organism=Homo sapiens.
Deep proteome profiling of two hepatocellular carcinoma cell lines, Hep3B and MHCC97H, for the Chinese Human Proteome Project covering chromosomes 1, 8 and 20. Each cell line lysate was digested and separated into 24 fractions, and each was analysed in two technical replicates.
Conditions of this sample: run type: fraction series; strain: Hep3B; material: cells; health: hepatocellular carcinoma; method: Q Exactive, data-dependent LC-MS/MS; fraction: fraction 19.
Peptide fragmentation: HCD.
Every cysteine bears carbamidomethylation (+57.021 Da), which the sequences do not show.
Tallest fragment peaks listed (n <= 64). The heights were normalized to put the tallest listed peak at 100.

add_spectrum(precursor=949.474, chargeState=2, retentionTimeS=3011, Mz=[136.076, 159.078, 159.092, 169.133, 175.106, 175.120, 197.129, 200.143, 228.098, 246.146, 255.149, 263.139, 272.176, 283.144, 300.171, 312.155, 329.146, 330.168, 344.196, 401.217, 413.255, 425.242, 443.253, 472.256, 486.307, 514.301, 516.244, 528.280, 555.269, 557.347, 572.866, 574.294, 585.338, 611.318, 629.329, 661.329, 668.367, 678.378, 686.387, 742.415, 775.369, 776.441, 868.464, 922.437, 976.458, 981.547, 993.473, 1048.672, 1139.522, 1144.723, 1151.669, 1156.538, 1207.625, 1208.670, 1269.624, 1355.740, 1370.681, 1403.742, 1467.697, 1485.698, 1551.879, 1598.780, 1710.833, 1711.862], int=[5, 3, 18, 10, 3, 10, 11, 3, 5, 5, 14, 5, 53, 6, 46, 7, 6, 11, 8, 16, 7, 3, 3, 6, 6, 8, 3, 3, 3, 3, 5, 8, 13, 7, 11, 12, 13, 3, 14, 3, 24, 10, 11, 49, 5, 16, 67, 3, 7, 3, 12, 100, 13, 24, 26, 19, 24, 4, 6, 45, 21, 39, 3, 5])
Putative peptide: WLIDTLYAFNSGNVER, 99%
Modifications: none; Chemical formula: C87H128N22O26; Calculated mass: 1896.9370 Da; Share of listed intensity explained: 65%; Bond coverage: 12 of 15; Source protein: 26S proteasome non-ATPase regulatory subunit 13 (PSMD13, Q9UNM6); Position in protein: 232-247; Organism: Homo sapiens; Precursor neutral mass: 1896.933 Da; Residues the ladder does not order: G12-E15
Matched peaks: y1 (175.120), y5 (574.294), y6 (661.329), y7 (775.369), y8 (922.437), y9 (993.473), y10 (1156.538), y11 (1269.624), y12 (1370.681), y13 (1485.698), y14 (1598.780), y15 (1711.862), b2 (300.171), b3 (413.255), b4 (528.280), b5 (629.329), b6 (742.415), y10-NH3 (1139.522), y13-H2O (1467.697), b5-H2O (611.318), a2 (272.176), internal IDT-H2O (312.155), internal IDT (330.168), internal LIDT (443.253), Imm-Y (136.076), Imm-W (159.092)